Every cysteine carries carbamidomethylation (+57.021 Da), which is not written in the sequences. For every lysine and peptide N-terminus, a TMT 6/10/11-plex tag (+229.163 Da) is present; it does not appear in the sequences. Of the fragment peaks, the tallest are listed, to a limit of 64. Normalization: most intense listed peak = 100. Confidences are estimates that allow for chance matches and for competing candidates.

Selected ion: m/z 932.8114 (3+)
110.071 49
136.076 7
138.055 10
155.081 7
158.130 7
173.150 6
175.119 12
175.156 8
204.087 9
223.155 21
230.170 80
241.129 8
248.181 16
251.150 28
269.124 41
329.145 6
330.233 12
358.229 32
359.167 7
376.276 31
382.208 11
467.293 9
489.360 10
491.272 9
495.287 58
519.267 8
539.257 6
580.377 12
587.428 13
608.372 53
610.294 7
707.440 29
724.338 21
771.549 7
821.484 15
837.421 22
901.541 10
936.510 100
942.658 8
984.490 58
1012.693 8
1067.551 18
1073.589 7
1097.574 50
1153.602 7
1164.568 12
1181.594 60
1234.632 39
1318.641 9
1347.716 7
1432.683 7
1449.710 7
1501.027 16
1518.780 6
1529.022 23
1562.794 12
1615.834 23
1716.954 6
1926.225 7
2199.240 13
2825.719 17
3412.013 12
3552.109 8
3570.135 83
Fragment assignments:
imm. H 110.071
imm. Y 136.076
PG internal 155.081
y1 175.119
HI-CO internal 223.155
cleaved tag 230.170
HI internal 251.150
NPG internal 269.124
VND internal 329.145
a1 330.233
b1 358.229
y3-NH3 359.167
PGNL internal 382.208
a2 467.293
b2 495.287
PGNLH internal 519.267
y4 539.257
a3 580.377
b3 608.372
y5 610.294
b4 707.440
y6 724.338
b5 821.484
y7 837.421
b6 936.510
y8 984.490
b7 1067.551
y9 1097.574
a8 1153.602
b8-NH3 1164.568
b8 1181.594
y10 1234.632
b10-NH3 1318.641
y11 1347.716
b11-NH3 1432.683
b11 1449.710
y13 1518.780
b12 1562.794
y14 1615.834
ID: QHIVNDMNPGNLHLFINAYNSR, probability 99%
Formula: C120[13C]4H191N36[15N]O35S
Intensity explained: 73%
Cleavages seen: 18 of 21
Observed mass: 2795.412 Da

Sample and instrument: This sample is of Homo sapiens origin. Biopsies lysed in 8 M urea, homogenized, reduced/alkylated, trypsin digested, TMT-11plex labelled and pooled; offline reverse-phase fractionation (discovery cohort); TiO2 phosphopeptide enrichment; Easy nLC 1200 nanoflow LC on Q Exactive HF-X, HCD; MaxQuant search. The sample: material: esophageal biopsy; multiplexed: Barrett's esophagus, paired adjacent normal and non-Barrett's control biopsies. The proteins were cleaved with trypsin. The mass spectrometer used for acquisition was Q Exactive HF-X. Note that fragments of known charge are reported as if singly charged.